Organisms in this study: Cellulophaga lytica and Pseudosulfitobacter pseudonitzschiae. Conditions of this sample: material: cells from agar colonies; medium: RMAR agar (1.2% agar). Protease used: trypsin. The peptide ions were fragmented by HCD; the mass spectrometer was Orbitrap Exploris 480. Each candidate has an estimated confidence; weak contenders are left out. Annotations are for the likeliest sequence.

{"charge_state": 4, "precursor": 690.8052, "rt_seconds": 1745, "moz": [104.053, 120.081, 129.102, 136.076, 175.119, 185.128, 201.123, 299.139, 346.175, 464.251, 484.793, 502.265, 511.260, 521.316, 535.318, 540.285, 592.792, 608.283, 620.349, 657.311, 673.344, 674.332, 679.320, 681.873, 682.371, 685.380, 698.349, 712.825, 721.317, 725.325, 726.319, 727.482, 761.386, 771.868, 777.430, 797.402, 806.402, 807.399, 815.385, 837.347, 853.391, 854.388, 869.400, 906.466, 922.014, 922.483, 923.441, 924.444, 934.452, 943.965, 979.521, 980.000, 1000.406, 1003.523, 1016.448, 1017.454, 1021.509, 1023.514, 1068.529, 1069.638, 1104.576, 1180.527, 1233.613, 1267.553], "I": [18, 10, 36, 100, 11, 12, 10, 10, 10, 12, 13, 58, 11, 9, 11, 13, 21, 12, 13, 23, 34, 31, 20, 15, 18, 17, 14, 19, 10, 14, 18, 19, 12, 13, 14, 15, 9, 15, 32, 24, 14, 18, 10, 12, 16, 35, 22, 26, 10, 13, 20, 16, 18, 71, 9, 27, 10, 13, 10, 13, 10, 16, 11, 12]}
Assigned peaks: 175.119 y(1) +R, 608.283 y(5), 679.320 y(6) +A, 1021.509 y(9) +VDK, 511.260 y(9)^2, 592.792 y(10)^2 +Y, 657.311 y(11)^2 +E, 771.868 y(13)^2 +TQ, 815.385 y(14)^2 +S, 837.347 b(6), 1000.406 b(7) +Y, 712.825 y(12)-NH3^2, 104.053 imm M, 136.076 imm Y
Top hit: YDDKWEYMSTQEYVDKANTMSR, probability 99%
Modifications: none
Molecular formula: C119H174N30O42S2
Calculated monoisotopic mass: 2759.1843 Da
Protein match: Long-chain-fatty-acid--CoA ligase (Celly_2547, F0RIM0)
Position in protein: 28-49
Taxon: Cellulophaga lytica